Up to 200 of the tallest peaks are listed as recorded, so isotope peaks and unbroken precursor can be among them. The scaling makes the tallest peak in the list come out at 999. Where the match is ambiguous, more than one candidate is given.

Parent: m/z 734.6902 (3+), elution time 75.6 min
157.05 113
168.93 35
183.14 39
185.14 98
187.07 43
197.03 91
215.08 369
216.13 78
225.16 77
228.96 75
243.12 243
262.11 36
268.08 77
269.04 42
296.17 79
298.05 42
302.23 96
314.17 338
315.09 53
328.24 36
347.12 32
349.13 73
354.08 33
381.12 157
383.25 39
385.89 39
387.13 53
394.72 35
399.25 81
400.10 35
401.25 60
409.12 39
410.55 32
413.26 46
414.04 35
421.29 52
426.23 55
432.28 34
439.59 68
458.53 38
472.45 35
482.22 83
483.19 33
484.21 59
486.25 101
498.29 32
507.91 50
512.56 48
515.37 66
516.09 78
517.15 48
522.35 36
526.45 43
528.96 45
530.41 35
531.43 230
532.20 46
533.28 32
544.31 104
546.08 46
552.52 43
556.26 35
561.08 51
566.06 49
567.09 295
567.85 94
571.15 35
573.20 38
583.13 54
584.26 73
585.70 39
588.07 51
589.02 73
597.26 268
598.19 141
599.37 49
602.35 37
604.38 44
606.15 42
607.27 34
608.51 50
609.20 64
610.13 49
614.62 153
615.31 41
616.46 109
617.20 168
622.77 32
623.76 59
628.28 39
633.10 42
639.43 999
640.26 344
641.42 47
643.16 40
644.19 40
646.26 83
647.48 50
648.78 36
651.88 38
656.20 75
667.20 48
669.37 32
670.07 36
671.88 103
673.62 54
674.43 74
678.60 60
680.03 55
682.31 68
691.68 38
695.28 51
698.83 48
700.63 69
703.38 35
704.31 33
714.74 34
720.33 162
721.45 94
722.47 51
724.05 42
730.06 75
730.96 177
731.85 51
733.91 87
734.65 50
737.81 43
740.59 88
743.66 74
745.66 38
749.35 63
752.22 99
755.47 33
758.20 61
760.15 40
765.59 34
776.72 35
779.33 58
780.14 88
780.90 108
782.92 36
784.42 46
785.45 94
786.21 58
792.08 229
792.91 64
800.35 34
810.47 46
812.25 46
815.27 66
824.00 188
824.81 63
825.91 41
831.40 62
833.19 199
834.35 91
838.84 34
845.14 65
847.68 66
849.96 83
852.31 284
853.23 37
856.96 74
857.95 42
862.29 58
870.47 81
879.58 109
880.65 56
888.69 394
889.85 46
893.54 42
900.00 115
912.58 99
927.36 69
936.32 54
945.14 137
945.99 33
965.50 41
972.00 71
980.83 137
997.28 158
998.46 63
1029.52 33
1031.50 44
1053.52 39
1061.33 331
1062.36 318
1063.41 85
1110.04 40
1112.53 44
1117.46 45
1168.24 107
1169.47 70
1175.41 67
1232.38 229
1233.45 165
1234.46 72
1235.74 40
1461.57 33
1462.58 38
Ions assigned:
| m/z | ion |
|---|---|
| 262.11 | y2 |
| 349.13 | y3 |
| 486.25 | y4 |
| 720.33 | y6 |
| 833.19 | y7 |
| 1061.33 | y9 |
| 531.43 | y9^2+ |
| 1175.41 | y10 |
| 1232.38 | y11 |
| 617.20 | y11^2+ |
| 730.96 | y13^2+ |
| 780.14 | y14^2+ |
| 824.00 | y15^2+ |
| 888.69 | y16^2+ |
| 945.14 | y17^2+ |
| 980.83 | y18^2+ |
| 243.12 | b2 |
| 314.17 | b3 |
| 556.26 | b5 |
| 643.16 | b6 |
| 785.45 | b15^2+ |
| 157.05 | y1-H2O |
| 849.96 | b16-H2O^2+ |
| 215.08 | a2 |
| 399.25 | a4 |
| 721.45 | y6 isotope |
| 834.35 | y7 isotope |
| 1233.45 | y11 isotope |
Putative peptide: ELAIESVDIGNPMLSM(ox)HSSR
Reliability: probable, 95%
Theoretical neutral mass: 2201.0457 Da
Precursor mass error: +1.4 ppm
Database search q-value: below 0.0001
Protein: M18 family aminopeptidase (HMPREF0389_00049, D6GR45)
Species: Filifactor alocis
Precursor neutral mass: 2201.049 Da

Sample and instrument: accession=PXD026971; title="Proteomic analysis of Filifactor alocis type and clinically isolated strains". Derived from Filifactor alocis. The study compares the whole proteomes of a Filifactor alocis reference strain and nine clinical oral isolates by label-free quantification, in triplicate cultures per strain. Strains carrying the RTX toxin gene ftxA are compared with strains lacking it. Conditions of this sample: material: cells; medium: fastidious anaerobe agar; time: 3 days; extract: tryptic digest (PreOmics iST). Proteins were cut into peptides with trypsin. For these measurements the instrument was Orbitrap Fusion and fragmentation was done by HCD. Fragment tolerance: 0.5 m/z.